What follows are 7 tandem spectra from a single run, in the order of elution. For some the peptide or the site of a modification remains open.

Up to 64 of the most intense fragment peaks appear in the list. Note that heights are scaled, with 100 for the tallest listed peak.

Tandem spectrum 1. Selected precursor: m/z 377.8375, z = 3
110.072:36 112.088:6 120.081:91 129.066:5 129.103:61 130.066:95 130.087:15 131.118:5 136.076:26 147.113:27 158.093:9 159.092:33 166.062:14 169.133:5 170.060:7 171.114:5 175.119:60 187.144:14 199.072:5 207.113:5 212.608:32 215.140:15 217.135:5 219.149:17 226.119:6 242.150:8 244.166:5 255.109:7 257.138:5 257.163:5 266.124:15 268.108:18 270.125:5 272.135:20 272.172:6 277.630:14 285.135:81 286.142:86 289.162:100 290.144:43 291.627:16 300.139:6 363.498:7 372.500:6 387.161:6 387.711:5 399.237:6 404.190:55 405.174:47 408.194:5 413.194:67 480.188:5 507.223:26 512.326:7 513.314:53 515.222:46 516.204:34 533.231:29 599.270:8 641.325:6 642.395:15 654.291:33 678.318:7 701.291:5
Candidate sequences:
* FHQWQDN[Deamidated]R: tentative
* FHQWQ[Deamidated]DNR: tentative
Source protein: Protein transport protein Sec16B (SEC16B, Q96JE7)
Organism: Homo sapiens
Peak identities (best match): imm. H at 110.072, imm. R-NH3 at 112.088, imm. F at 120.081, y1-NH3 at 158.093, imm. W at 159.092, y1 at 175.119, a2 at 257.138, internal HQ at 266.124, y2-H2O at 272.135, b2 at 285.135, y2 at 290.144, b4-NH3 2+ at 291.627, b4 2+ at 300.139, y3-H2O at 387.161, y3 at 405.174, b3 at 413.194, y4-H2O at 515.222, y4-NH3 at 516.204, y4 at 533.231, b4 at 599.270, y5-H2O at 701.291

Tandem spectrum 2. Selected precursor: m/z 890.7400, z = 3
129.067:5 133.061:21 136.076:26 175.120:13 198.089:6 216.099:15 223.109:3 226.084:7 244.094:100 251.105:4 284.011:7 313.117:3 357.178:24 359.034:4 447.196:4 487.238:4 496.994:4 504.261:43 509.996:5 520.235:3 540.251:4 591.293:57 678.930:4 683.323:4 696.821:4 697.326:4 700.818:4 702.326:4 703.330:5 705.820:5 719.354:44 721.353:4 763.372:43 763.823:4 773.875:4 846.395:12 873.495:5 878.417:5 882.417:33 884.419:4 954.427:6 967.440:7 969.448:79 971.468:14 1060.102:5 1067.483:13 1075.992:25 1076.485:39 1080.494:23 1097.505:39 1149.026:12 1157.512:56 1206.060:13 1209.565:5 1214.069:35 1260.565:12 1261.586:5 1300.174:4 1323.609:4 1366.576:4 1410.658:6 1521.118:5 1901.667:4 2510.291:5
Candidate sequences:
* N[Deamidated]QLYSRPGYENSYQSYQSPTMR: fair
* NQ[Deamidated]LYSRPGYENSYQSYQSPTMR: speculative
Source protein: Protein transport protein Sec16B (SEC16B, Q96JE7)
Organism: Homo sapiens
Peak identities (best match): imm. Y at 136.076, y1 at 175.120, a2 at 216.099, internal YS-CO at 223.109, b2-H2O at 226.084, b2 at 244.094, internal YS at 251.105, b3 at 357.178, y4-NH3 at 487.238, y4 at 504.261, b4 at 520.235, y9-H2O 2+ at 540.251, y5 at 591.293, b12-H2O 2+ at 696.821, b12-H2O 2+ 13C at 697.326, y6-NH3 at 702.326, b12 2+ at 705.820, y6 at 719.354, b6 at 763.372, y7 at 882.417, y16 2+ at 954.427, b16-H2O 2+ at 967.440, y8 at 969.448, y18-NH3 2+ at 1067.483, y18 2+ at 1075.992, y18 2+ 13C at 1076.485, b9 at 1080.494, y9 at 1097.505, y19 2+ at 1157.512, b10 at 1209.565, y20 2+ at 1214.069, y10 at 1260.565, b11 at 1323.609

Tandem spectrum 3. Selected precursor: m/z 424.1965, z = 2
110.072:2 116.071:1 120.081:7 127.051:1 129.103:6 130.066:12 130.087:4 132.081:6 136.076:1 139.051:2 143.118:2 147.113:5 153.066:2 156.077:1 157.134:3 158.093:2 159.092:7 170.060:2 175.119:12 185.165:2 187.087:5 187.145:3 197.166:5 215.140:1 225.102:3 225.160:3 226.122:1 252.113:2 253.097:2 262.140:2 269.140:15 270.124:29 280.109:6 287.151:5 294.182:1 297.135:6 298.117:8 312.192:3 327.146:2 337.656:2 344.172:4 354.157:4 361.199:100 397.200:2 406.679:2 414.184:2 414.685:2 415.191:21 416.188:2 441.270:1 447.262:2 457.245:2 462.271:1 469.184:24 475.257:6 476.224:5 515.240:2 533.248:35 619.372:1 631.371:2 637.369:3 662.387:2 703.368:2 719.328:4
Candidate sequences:
* QWGDWR: firm
Precursor error: +1.4 ppm
Share of listed intensity explained: 58%
Source protein: Protein transport protein Sec16B (SEC16B, Q96JE7)
Organism: Homo sapiens
Stretches of unproven order: none
Peak identities: y1-NH3 at 158.093, imm. W at 159.092, y1 at 175.119, a2 at 287.151, b2-H2O at 297.135, b2-NH3 at 298.117, a3 at 344.172, b3-H2O at 354.157, y2 at 361.199, p-H2O 2+ at 415.191, b4-H2O at 469.184, y3 at 476.224, y4-H2O at 515.240, y4 at 533.248, y5 at 719.328

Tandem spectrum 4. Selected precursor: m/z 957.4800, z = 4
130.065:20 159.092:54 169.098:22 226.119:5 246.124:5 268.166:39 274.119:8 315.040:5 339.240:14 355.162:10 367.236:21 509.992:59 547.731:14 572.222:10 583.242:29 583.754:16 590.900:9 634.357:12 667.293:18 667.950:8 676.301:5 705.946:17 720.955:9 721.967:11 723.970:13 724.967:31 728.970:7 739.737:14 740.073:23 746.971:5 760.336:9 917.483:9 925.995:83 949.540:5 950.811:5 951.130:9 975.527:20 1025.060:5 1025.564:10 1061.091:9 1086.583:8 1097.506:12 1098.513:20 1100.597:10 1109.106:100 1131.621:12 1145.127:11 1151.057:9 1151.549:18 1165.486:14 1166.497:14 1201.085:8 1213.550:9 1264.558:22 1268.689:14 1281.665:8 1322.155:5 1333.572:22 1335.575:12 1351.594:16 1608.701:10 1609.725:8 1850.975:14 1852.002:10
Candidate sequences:
* IN[Deamidated]NAHTIGC[Carbamidomethyl]NAVSWAPAVVPGSLIDHPSGQKPNYIK: speculative
* INNAHTIGC[Carbamidomethyl]N[Deamidated]AVSWAPAVVPGSLIDHPSGQKPNYIK: speculative
* INN[Deamidated]AHTIGC[Carbamidomethyl]NAVSWAPAVVPGSLIDHPSGQKPNYIK: speculative
* INNAHTIGC[Carbamidomethyl]NAVSWAPAVVPGSLIDHPSGQKPNYIK selected as M+1: speculative
Peak identities (best match): imm. W at 159.092, internal PAV at 268.166, internal PAVV at 367.236, y5 at 634.357, y21 3+ at 739.737, y21 3+ 13C at 740.073, y17-NH3 2+ at 917.483, y17 2+ at 925.995, y18 2+ at 975.527, y19 2+ at 1025.060, y19 2+ 13C at 1025.564, y21-NH3 2+ at 1100.597, y21 2+ at 1109.106, y10 at 1131.621, y11 at 1268.689, y17 at 1850.975

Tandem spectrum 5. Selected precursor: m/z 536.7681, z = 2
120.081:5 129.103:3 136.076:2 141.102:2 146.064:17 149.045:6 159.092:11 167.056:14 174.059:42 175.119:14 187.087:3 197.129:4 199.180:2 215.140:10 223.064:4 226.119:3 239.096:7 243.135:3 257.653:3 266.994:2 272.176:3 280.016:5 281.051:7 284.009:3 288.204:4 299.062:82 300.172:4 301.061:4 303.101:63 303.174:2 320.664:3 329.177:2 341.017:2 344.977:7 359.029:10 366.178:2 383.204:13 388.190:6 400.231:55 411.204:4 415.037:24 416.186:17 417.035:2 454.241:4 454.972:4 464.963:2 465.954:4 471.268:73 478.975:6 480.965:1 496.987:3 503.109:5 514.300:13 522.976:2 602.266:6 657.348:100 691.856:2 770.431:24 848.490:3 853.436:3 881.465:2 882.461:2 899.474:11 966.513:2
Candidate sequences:
* [Acetyl]-MELWAPQR: firm
Precursor error: +4.2 ppm
Share of listed intensity explained: 65%
Source protein: Protein transport protein Sec16B (SEC16B, Q96JE7)
Organism: Homo sapiens
Stretches of unproven order: P6-Q7
Peak identities: a1 at 146.064, imm. W at 159.092, b1 at 174.059, y1 at 175.119, internal EL-CO at 215.140, internal PQ at 226.119, internal EL at 243.135, internal LW-CO at 272.176, internal LW at 300.172, b2 at 303.101, y5-NH3 2+ at 320.664, y5 2+ at 329.177, y3-NH3 at 383.204, a3 at 388.190, y3 at 400.231, b3 at 416.186, y4-NH3 at 454.241, y4 at 471.268, b4 at 602.266, y5 at 657.348, y6 at 770.431, y7-H2O at 881.465, y7-H2O 13C at 882.461, y7 at 899.474

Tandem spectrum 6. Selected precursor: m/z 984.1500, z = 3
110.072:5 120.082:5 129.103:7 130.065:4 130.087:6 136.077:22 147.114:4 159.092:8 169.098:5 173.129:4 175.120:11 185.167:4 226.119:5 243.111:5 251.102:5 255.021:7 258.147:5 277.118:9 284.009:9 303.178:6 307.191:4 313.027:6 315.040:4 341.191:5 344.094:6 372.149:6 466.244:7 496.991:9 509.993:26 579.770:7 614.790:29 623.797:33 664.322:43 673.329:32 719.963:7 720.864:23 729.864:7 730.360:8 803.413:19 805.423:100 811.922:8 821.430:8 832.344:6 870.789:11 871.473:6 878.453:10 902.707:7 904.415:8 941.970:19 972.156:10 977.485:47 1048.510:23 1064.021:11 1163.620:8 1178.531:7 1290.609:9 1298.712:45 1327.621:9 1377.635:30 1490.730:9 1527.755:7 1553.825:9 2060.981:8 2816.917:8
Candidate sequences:
* QWGDWRPHLAVILSNQAGDPELYQR selected as M+1: fair
* Q[Deamidated]WGDWRPHLAVILSNQAGDPELYQR: speculative
Source protein: Protein transport protein Sec16B (SEC16B, Q96JE7)
Organism: Homo sapiens
Peak identities (best match): imm. H at 110.072, imm. Y at 136.077, imm. W at 159.092, y1 at 175.120, y2 at 303.178, y3 at 466.244, y6 at 805.423, b14-H2O 2+ at 821.430, b15-H2O 2+ at 878.453, y8 at 977.485, y9 at 1048.510, b19-H2O 2+ at 1064.021, y11 at 1290.609, y12 at 1377.635, y13 at 1490.730

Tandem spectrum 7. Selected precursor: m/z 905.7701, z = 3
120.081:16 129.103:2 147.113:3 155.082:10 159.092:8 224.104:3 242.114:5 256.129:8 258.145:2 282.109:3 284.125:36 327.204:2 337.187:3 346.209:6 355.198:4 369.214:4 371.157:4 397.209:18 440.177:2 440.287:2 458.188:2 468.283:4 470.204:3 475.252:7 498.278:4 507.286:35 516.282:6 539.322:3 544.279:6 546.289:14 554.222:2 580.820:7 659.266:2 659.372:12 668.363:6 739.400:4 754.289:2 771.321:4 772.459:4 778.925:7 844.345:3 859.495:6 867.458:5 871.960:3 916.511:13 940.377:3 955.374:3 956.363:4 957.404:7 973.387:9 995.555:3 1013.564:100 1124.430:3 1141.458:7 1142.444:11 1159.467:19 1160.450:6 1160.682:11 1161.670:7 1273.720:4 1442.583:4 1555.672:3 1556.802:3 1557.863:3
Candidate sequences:
* DSPASNSGQEWPGELFPGSLLAEAQK: firm
Precursor error: +2.2 ppm
Share of listed intensity explained: 85%
Source protein: Protein transport protein Sec16B (SEC16B, Q96JE7)
Organism: Homo sapiens
Stretches of unproven order: D1-A4, N6-S7, G8-Q9, P12-E14, A24-Q25
Peak identities: imm. F at 120.081, y1-H2O at 129.103, y1 at 147.113, internal PG at 155.082, imm. W at 159.092, internal PGS-H2O at 224.104, internal PGS at 242.114, internal SPA at 256.129, y2-NH3 at 258.145, b3-H2O at 282.109, internal PGE at 284.125, y3 at 346.209, internal PGSL at 355.198, b4 at 371.157, internal PGEL at 397.209, b5-H2O at 440.177, b5 at 458.188, internal PGSLL at 468.283, internal EWPG at 470.204, y4 at 475.252, y10-H2O 2+ at 498.278, y10 2+ at 507.286, internal PGSLLA at 539.322, internal PGELF at 544.279, y5 at 546.289, b6-H2O at 554.222, y11 2+ at 580.820, b7 at 659.266, y6 at 659.372, y7 at 772.459, y15 2+ at 778.925, b9 at 844.345, y8 at 859.495, y16 2+ at 871.960, y9 at 916.511, b10-H2O at 955.374, b10-NH3 at 956.363, b10 at 973.387, y10-H2O at 995.555, y10 at 1013.564, b11-H2O at 1141.458, b11-NH3 at 1142.444, b11 at 1159.467, y12 at 1273.720, b14 at 1442.583, b15 at 1555.672

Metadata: The origin of the sample is Homo sapiens. Protease used: trypsin. These are HCD spectra.